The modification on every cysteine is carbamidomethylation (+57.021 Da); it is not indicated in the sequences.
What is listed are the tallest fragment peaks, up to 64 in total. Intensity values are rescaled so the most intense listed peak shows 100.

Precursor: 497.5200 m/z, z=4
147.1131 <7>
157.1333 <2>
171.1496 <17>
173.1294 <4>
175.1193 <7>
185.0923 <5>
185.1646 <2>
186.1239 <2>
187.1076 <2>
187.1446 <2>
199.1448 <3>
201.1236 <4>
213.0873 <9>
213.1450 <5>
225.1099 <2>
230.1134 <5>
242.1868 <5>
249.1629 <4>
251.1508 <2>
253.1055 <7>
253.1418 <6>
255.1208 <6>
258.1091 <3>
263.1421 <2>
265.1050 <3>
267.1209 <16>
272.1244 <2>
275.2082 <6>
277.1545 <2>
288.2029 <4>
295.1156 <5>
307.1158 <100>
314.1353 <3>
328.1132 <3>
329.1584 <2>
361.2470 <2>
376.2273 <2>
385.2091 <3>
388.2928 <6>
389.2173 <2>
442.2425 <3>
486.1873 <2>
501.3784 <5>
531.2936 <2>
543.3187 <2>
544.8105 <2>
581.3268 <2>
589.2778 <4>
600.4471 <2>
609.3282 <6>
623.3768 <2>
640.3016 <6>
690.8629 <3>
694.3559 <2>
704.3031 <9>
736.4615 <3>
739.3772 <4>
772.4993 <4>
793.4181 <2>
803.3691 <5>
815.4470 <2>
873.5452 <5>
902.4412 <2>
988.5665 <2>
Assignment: VVGRDLM[Oxidation]DPDTGDVILKK
Conf.: confident
Molecular formula: C85H147N23O29S | Share of listed intensity explained: 18% | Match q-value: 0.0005 | From protein: DNA-directed RNA polymerase subunit beta (rpoB, A0A0K2GAJ6) | Taxon: Nitrospira moscoviensis | Measured neutral mass: 1986.051 Da
Peak identities: 171.1496 [a2] | 147.1131 [y1] | 275.2082 [y2] | 388.2928 [y3] | 873.5452 [y8] | 501.3784 [y4] | 772.4993 [y7] | 199.1448 [b2] | 385.2091 [b7-18^2] | 600.4471 [y5] | 988.5665 [y9] | 543.3187 [y10^2] | 902.4412 [b8]

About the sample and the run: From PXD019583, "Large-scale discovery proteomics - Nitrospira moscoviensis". The specimen is from Nitrospira moscoviensis. Experimental condition: strain: M-1; genome: NZ_CP011801.1; material: cells; medium: NOB mineral salts medium with nitrite; setting: membrane bioreactor, steady state; extract: membrane protein fraction (DDM solubilised). Proteins were digested with trypsin. The instrument was Q Exactive.